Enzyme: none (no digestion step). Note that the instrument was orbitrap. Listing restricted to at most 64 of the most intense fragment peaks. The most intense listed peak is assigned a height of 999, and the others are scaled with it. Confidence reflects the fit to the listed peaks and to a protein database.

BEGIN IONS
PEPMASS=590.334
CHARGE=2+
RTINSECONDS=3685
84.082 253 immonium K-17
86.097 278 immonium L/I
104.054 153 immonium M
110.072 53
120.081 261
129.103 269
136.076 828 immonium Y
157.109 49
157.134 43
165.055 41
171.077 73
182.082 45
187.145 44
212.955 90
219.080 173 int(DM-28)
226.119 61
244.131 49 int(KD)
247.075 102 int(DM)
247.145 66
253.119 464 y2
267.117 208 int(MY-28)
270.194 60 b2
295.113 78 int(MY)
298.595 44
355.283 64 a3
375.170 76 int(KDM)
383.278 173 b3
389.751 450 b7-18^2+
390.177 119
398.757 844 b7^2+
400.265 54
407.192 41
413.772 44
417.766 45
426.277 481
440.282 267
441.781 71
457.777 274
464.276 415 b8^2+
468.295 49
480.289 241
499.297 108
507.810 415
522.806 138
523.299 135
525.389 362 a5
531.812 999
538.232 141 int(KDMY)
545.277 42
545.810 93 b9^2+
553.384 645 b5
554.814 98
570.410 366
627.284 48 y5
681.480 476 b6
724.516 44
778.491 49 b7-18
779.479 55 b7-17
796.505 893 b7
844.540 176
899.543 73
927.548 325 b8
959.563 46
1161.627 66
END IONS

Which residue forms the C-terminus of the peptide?
A, alanine.

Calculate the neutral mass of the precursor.
1178.653 Da, from (m/z − 1.00728) × 2.

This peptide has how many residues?
10 residues.

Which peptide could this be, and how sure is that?
#1 RLIGIKDMYA, very strong, 99%

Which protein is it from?
Small ribosomal subunit protein uS5m (MRPS5, P82675), residues 325 to 334.

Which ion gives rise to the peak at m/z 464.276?
The signal at m/z 464.276 corresponds to b8^2+, namely the first 8 residues (RLIGIKDM), charge 2+.

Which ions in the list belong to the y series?
y2 and y5.